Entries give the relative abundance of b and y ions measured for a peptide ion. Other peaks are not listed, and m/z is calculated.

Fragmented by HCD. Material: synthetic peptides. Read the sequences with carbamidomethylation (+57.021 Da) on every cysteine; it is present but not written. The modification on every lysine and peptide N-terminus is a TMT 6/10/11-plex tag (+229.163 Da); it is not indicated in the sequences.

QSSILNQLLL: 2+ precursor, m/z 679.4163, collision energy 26
peak 245.19 39 = y2
peak 358.27 7 = y3
peak 445.26 71 = b2
peak 532.29 7 = b3
peak 645.38 86 = b4
peak 758.46 100 = b5
peak 872.50 32 = b6
peak 1000.56 100 = b7
peak 1113.65 57 = b8

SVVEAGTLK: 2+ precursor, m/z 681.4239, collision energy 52
peak 317.20 100 = b1
peak 376.28 20 = y1
peak 416.27 50 = b2
peak 489.36 5 = y2
peak 515.34 21 = b3
peak 590.41 2 = y3
peak 644.38 14 = b4
peak 647.43 2 = y4
peak 715.42 3 = b5
peak 718.47 2 = y5
peak 772.44 4 = b6

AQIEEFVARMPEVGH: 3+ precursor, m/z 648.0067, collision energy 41
peak 156.08 100 = y1
peak 213.10 40 = y2
peak 301.21 14 = b1
peak 312.17 7 = y3
peak 429.27 34 = b2
peak 538.26 5 = y5
peak 542.35 18 = b3
peak 637.36 18 = b9++
peak 671.39 19 = b4
peak 702.88 5 = b10++
peak 751.41 3 = b11++
peak 800.44 28 = b5
peak 815.93 34 = b12++
peak 825.40 2 = y7
peak 865.46 5 = b13++
peak 893.97 7 = b14++
peak 896.44 5 = y8
peak 947.50 14 = b6
peak 995.51 4 = y9
peak 1046.57 5 = b7
peak 1117.61 4 = b8
peak 1142.58 3 = y10

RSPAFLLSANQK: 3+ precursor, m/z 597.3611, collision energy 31
peak 193.64 1 = b1++
peak 237.16 4 = b2++
peak 252.67 4 = y2++
peak 309.69 13 = y3++
peak 321.20 5 = b4++
peak 345.21 3 = y4++
peak 376.28 45 = y1
peak 386.27 3 = b1
peak 388.73 6 = y5++
peak 394.73 28 = b5++
peak 445.27 4 = y6++
peak 451.28 86 = b6++
peak 473.30 2 = b2
peak 501.81 1 = y7++
peak 504.33 35 = y2
peak 507.82 100 = b7++
peak 551.33 84 = b8++
peak 586.85 40 = b9++
peak 618.38 68 = y3
peak 641.39 4 = b4
peak 643.87 32 = b10++
peak 689.41 42 = y4
peak 707.90 16 = b11++
peak 776.45 82 = y5
peak 788.46 16 = b5
peak 889.53 23 = y6
peak 901.55 29 = b6
peak 1002.61 4 = y7
peak 1014.63 15 = b7
peak 1101.66 7 = b8
peak 1149.68 1 = y8
peak 1172.70 5 = b9
peak 1286.74 3 = b10
peak 1317.77 2 = y10

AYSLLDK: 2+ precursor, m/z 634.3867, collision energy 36
peak 301.21 48 = b1
peak 376.28 100 = y1
peak 464.27 30 = b2
peak 491.30 26 = y2
peak 551.30 32 = b3
peak 604.39 28 = y3
peak 664.39 34 = b4
peak 717.47 15 = y4
peak 777.47 23 = b5
peak 804.50 29 = y5
peak 892.50 59 = b6
peak 967.57 34 = y6

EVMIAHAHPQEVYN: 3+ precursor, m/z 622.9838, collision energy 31
peak 133.06 57 = y1
peak 296.12 36 = y2
peak 359.21 3 = b1
peak 455.75 10 = b6++
peak 458.28 4 = b2
peak 491.27 16 = b7++
peak 559.80 40 = b8++
peak 589.32 10 = b3
peak 608.33 5 = b9++
peak 672.36 18 = b10++
peak 702.41 8 = b4
peak 736.88 98 = b11++
peak 773.44 16 = b5
peak 786.41 100 = b12++
peak 867.95 28 = b13++
peak 910.50 4 = b6
peak 981.54 10 = b7
peak 1118.60 10 = b8

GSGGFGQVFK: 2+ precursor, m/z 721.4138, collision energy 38
peak 287.19 29 = b1
peak 374.22 28 = b2
peak 376.28 89 = y1
peak 431.25 17 = b3
peak 488.27 32 = b4
peak 523.34 84 = y2
peak 578.32 2 = y9++
peak 622.41 38 = y3
peak 635.34 29 = b5
peak 692.36 32 = b6
peak 750.47 11 = y4
peak 807.49 27 = y5
peak 820.42 100 = b7
peak 919.48 47 = b8
peak 954.56 7 = y6
peak 1011.58 8 = y7
peak 1066.55 22 = b9
peak 1068.60 11 = y8
peak 1155.64 11 = y9

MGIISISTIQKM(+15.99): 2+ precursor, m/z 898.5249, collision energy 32
peak 361.21 47 = b1
peak 418.23 47 = b2
peak 523.31 21 = y2
peak 531.32 100 = b3
peak 633.37 5 = y9++
peak 644.40 79 = b4
peak 651.37 16 = y3
peak 731.43 47 = b5
peak 764.45 5 = y4
peak 816.00 84 = b11++
peak 844.52 58 = b6
peak 865.50 5 = y5
peak 931.55 16 = b7
peak 952.53 26 = y6
peak 1032.60 16 = b8
peak 1145.68 11 = b9
peak 1152.65 21 = y8
peak 1265.73 16 = y9
peak 1273.74 11 = b10

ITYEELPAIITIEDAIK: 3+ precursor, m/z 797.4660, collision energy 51
peak 343.25 34 = b1
peak 376.28 53 = y1
peak 444.30 29 = b2
peak 489.36 16 = y2
peak 560.40 16 = y3
peak 607.37 24 = b3
peak 675.42 8 = y4
peak 736.41 56 = b4
peak 804.47 5 = y5
peak 865.45 100 = b5
peak 917.55 2 = y6
peak 978.53 32 = b6
peak 1075.59 4 = b7
peak 1146.62 4 = b8

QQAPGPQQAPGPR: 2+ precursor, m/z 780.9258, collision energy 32
peak 175.12 2 = y1
peak 272.17 1 = y2
peak 358.23 36 = b1
peak 426.25 19 = y4
peak 486.29 45 = b2
peak 497.28 7 = y5
peak 502.77 6 = y10++
peak 557.32 81 = b3
peak 625.34 3 = y6
peak 654.38 2 = b4
peak 711.40 8 = b5
peak 850.45 7 = y8
peak 907.47 7 = y9
peak 936.51 4 = b7
peak 1004.53 100 = y10
peak 1064.57 10 = b8
peak 1075.56 29 = y11
peak 1135.61 25 = b9
peak 1203.62 25 = y12
peak 1289.68 2 = b11